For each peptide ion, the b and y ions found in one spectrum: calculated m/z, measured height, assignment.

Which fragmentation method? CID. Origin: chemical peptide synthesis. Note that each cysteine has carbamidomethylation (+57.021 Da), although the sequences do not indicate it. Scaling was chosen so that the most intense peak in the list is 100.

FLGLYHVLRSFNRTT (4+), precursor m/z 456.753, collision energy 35
mz:189.111 ab:1 <y3++>
mz:221.113 ab:1 <y2+>
mz:246.132 ab:1 <y4++>
mz:261.160 ab:5 <b2+>
mz:294.491 ab:1 <y7+++>
mz:318.181 ab:1 <b3+>
mz:363.182 ab:1 <y6++>
mz:365.209 ab:1 <y9+++>
mz:366.197 ab:1 <b6++>
mz:367.219 ab:1 <b9+++>
mz:377.214 ab:1 <y3+>
mz:396.229 ab:1 <b10+++>
mz:410.895 ab:1 <y10+++>
mz:415.732 ab:1 <b7++>
mz:441.233 ab:1 <y7++>
mz:445.252 ab:1 <b11+++>
mz:465.249 ab:3 <y11+++>
mz:472.274 ab:1 <b8++>
mz:491.257 ab:1 <y4+>
mz:497.775 ab:1 <y8++>
mz:502.944 ab:1 <y12+++>
mz:521.951 ab:100 <y13+++>
mz:535.300 ab:1 <b13+++>
mz:547.309 ab:2 <y9++>
mz:559.646 ab:21 <y14+++>
mz:568.983 ab:1 <b14+++>
mz:593.840 ab:1 <b10++>
mz:594.329 ab:1 <b5+>
mz:615.839 ab:1 <y10++>
mz:638.326 ab:1 <y5+>
mz:667.374 ab:1 <b11++>
mz:697.370 ab:1 <y11++>
mz:724.396 ab:1 <b12++>
mz:725.358 ab:1 <y6+>
mz:731.388 ab:1 <b6+>
mz:753.912 ab:1 <y12++>
mz:782.423 ab:1 <y13++>
mz:830.456 ab:1 <b7+>
mz:838.965 ab:1 <y14++>
mz:943.540 ab:1 <b8+>

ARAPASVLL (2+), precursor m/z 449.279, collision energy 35
mz:132.102 ab:1 <y1+>
mz:228.146 ab:1 <b2+>
mz:245.186 ab:12 <y2+>
mz:277.656 ab:1 <b6++>
mz:299.183 ab:1 <b3+>
mz:327.190 ab:8 <b7++>
mz:344.254 ab:1 <y3+>
mz:383.732 ab:100 <b8++>
mz:396.235 ab:1 <b4+>
mz:431.286 ab:3 <y4+>
mz:467.272 ab:1 <b5+>
mz:502.324 ab:1 <y5+>
mz:554.305 ab:1 <b6+>
mz:599.376 ab:1 <y6+>
mz:653.373 ab:29 <b7+>
mz:670.413 ab:1 <y7+>
mz:766.457 ab:13 <b8+>
mz:826.515 ab:1 <y8+>

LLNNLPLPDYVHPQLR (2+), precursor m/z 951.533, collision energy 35
mz:288.203 ab:1 <y2+>
mz:341.218 ab:2 <b3+>
mz:416.262 ab:1 <y3+>
mz:455.261 ab:6 <b4+>
mz:513.314 ab:32 <y4+>
mz:514.270 ab:7 <y8++>
mz:562.796 ab:4 <y9++>
mz:568.345 ab:17 <b5+>
mz:619.338 ab:1 <y10++>
mz:650.373 ab:18 <y5+>
mz:665.398 ab:3 <b6+>
mz:667.864 ab:6 <y11++>
mz:695.380 ab:1 <b12++>
mz:724.406 ab:4 <y12++>
mz:743.906 ab:2 <b13++>
mz:749.442 ab:9 <y6+>
mz:778.482 ab:7 <b7+>
mz:781.428 ab:5 <y13++>
mz:807.936 ab:3 <b14++>
mz:864.478 ab:2 <b15++>
mz:875.535 ab:1 <b8+>
mz:894.991 ab:9 <y15++>
mz:912.505 ab:18 <y7+>
mz:990.562 ab:4 <b9+>
mz:1027.532 ab:1 <y8+>
mz:1124.585 ab:41 <y9+>
mz:1153.625 ab:4 <b10+>
mz:1237.669 ab:4 <y10+>
mz:1252.694 ab:5 <b11+>
mz:1334.722 ab:100 <y11+>
mz:1389.753 ab:24 <b12+>
mz:1447.806 ab:2 <y12+>
mz:1486.805 ab:1 <b13+>
mz:1561.849 ab:1 <y13+>
mz:1614.864 ab:1 <b14+>
mz:1675.891 ab:1 <y14+>
mz:1727.948 ab:3 <b15+>

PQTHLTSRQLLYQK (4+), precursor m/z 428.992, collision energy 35
mz:138.089 ab:1 <y2++>
mz:147.113 ab:6 <y1+>
mz:219.621 ab:1 <y3++>
mz:226.119 ab:5 <b2+>
mz:232.616 ab:9 <b4++>
mz:275.171 ab:4 <y2+>
mz:276.163 ab:2 <y4++>
mz:289.158 ab:8 <b5++>
mz:307.835 ab:4 <b8+++>
mz:327.166 ab:2 <b3+>
mz:332.705 ab:2 <y5++>
mz:339.682 ab:4 <b6++>
mz:350.521 ab:10 <b9+++>
mz:383.198 ab:1 <b7++>
mz:388.216 ab:12 <b10+++>
mz:396.734 ab:1 <y6++>
mz:417.247 ab:23 <y10+++>
mz:425.910 ab:1 <b11+++>
mz:438.235 ab:7 <y3+>
mz:461.249 ab:2 <b8++>
mz:462.933 ab:6 <y11+++>
mz:464.225 ab:31 <b4+>
mz:474.785 ab:4 <y7++>
mz:480.265 ab:5 <b12+++>
mz:496.616 ab:22 <y12+++>
mz:518.301 ab:17 <y8++>
mz:522.951 ab:11 <b13+++>
mz:525.278 ab:4 <b9++>
mz:539.302 ab:6 <y13+++>
mz:551.319 ab:13 <y4+>
mz:568.825 ab:100 <y9++>
mz:577.309 ab:2 <b5+>
mz:581.820 ab:19 <b10++>
mz:625.367 ab:28 <y10++>
mz:638.362 ab:40 <b11++>
mz:664.403 ab:1 <y5+>
mz:693.896 ab:3 <y11++>
mz:719.894 ab:20 <b12++>
mz:744.420 ab:1 <y12++>
mz:765.389 ab:1 <b7+>
mz:792.461 ab:1 <y6+>
mz:921.490 ab:1 <b8+>
mz:948.562 ab:1 <y7+>
mz:1049.549 ab:1 <b9+>
mz:1136.642 ab:1 <y9+>
mz:1162.633 ab:1 <b10+>
mz:1275.717 ab:1 <b11+>